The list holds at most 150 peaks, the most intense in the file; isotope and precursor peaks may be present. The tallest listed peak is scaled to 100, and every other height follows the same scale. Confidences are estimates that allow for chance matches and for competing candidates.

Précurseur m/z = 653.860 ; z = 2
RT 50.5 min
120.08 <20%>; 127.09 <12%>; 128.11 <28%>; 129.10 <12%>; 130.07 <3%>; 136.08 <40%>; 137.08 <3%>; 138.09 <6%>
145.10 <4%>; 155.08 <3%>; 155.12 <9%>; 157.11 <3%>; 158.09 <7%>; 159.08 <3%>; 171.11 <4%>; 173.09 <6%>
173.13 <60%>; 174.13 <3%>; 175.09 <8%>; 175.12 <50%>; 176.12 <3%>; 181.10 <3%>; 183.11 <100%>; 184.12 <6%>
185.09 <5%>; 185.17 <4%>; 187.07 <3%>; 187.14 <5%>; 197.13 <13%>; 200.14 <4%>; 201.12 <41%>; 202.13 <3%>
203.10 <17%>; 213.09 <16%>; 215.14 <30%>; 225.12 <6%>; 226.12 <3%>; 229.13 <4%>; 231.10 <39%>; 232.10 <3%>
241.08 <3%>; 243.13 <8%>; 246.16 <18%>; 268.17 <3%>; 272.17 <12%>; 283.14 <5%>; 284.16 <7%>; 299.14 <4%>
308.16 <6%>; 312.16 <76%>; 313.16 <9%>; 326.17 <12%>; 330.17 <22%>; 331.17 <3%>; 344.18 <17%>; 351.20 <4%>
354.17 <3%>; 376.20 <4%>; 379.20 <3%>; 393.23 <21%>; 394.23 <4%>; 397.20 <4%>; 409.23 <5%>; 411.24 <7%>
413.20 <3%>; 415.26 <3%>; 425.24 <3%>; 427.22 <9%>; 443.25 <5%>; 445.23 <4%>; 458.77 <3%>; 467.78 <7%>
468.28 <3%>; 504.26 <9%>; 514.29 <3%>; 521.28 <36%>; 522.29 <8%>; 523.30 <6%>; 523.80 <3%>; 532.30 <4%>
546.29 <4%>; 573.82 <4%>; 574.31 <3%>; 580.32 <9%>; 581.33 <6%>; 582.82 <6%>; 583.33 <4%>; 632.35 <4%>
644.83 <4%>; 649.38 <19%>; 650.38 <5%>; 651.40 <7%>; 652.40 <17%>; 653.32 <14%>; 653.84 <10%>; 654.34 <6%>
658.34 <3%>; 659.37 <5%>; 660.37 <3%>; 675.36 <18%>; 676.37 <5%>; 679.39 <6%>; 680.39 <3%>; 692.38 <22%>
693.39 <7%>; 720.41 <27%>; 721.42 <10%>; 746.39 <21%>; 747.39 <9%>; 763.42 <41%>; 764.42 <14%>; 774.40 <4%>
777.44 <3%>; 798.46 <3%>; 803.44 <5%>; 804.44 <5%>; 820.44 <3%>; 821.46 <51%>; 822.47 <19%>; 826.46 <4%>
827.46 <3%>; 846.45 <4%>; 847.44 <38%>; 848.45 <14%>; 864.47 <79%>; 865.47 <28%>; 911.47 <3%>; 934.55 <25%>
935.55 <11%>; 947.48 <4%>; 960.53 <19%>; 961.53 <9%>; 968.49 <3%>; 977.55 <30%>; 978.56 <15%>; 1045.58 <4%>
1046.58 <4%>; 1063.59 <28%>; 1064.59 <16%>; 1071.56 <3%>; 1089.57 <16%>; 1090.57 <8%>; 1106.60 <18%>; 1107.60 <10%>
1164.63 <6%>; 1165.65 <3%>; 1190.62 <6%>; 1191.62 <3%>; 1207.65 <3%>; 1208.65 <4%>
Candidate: unidentified
Measured neutral mass: 1305.705 Da

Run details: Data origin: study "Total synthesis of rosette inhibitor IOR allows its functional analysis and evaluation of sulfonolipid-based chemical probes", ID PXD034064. Proteolytic enzyme: trypsin.